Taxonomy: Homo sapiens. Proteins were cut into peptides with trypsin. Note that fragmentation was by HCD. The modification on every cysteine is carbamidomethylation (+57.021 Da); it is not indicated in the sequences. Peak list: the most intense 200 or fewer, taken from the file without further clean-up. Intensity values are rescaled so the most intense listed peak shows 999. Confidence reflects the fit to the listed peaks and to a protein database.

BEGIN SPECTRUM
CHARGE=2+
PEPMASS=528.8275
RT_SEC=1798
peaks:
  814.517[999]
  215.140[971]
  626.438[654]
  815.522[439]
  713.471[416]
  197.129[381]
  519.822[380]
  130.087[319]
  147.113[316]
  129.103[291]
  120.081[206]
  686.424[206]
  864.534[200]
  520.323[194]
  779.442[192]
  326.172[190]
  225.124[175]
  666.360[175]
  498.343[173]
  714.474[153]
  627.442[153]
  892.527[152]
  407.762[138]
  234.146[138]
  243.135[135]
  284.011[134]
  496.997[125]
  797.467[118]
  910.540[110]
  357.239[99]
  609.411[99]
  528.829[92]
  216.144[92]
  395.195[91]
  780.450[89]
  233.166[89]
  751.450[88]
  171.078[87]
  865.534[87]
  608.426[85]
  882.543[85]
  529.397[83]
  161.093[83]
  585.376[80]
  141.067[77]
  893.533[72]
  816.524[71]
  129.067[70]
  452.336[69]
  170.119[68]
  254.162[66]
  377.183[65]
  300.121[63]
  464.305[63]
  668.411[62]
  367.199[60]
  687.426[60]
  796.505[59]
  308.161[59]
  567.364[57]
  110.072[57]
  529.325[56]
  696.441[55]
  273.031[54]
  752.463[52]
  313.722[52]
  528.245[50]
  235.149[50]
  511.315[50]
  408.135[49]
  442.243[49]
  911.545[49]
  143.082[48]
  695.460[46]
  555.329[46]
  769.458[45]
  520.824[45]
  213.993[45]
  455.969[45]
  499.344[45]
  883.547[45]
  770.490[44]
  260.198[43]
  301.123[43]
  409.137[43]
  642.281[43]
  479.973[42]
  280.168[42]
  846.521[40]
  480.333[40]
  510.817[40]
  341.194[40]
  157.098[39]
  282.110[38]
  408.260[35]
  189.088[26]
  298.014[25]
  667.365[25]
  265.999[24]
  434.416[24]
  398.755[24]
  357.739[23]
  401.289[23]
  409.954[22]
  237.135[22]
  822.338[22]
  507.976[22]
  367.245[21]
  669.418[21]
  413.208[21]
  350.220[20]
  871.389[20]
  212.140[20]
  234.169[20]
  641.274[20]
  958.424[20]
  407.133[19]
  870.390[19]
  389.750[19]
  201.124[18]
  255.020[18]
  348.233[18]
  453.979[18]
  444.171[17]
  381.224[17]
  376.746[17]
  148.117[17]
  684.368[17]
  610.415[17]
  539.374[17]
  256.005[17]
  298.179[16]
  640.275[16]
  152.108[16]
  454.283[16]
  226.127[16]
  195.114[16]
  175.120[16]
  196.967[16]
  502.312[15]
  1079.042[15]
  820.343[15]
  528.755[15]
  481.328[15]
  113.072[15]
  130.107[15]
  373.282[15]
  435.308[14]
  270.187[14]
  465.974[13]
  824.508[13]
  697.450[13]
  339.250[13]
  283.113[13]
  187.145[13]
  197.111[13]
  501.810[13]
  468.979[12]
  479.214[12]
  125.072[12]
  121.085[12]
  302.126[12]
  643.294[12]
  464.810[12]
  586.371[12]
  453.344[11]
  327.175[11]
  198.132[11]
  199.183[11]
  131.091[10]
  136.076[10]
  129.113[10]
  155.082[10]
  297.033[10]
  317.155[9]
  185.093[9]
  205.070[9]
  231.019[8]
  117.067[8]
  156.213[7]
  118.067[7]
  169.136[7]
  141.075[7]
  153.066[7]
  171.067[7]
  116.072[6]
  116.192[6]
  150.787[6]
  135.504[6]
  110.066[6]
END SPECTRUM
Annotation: y1+ +K at 147.113, y2+ +I at 260.198, y3+ +L at 373.282, y5+ +PR at 626.438, y5++ at 313.722, y6+ +S at 713.471, y6++ at 357.239, y7+ +T at 814.517, y7++ at 407.762, y8++ +L at 464.305, b2+ +EL at 243.135, b6+ at 684.368, b8+ +LI at 910.540, y1-H2O+ at 129.103, y1-NH3+ at 130.087, y5-NH3+ at 609.411, y6-H2O+ at 695.460, y6-NH3+ at 696.441, y6-H2O++ at 348.233, y7-H2O+ at 796.505, y7-H2O++ at 398.755, b2-H2O+ at 225.124, b3-H2O+ at 326.172, b4-H2O+ at 413.208, b6-H2O+ at 666.360, b7-H2O+ at 779.442, b8-H2O+ at 892.527, a2+ at 215.140, a8+ at 882.543, precursor-H2O++ at 519.822, precursor++ at 528.829, internal SP-CO at 157.098, internal TS-CO at 161.093, internal TS-H2O at 171.078, internal SP at 185.093, internal TS at 189.088, internal PR at 254.162, internal SPR at 341.194, internal PRL at 367.245, internal TSPR at 442.243, internal PRLI at 480.333, R immonium at 129.113, y1-H2O+ iso1 at 130.107, y1-NH3+ iso1 at 131.091, y1+ iso1 at 148.117, a2+ iso1 at 216.144, b2-H2O+ iso1 at 226.127, b3-H2O+ iso1 at 327.175, y6++ iso1 at 357.739, y7++ iso1 at 408.260, y8++ iso1 at 464.810, precursor-H2O++ iso1 at 520.323, precursor-H2O++ iso2 at 520.824, y5-NH3+ iso1 at 610.415, y5+ iso1 at 627.442, b6-H2O+ iso1 at 667.365, y6-NH3+ iso1 at 697.450, y6+ iso1 at 714.474, b7-H2O+ iso1 at 780.450, y7+ iso1 at 815.522, y7+ iso2 at 816.524, a8+ iso1 at 883.547, b8-H2O+ iso1 at 893.533, b8+ iso1 at 911.545
Possible sequences:
1) ELTSPRLIK (99%)
Theoretical neutral mass: 1055.6339 Da; Intensity explained: 62%; Protein match: Sulfotransferase 4A1 (SULT4A1, Q9BR01); Observed mass: 1055.640 Da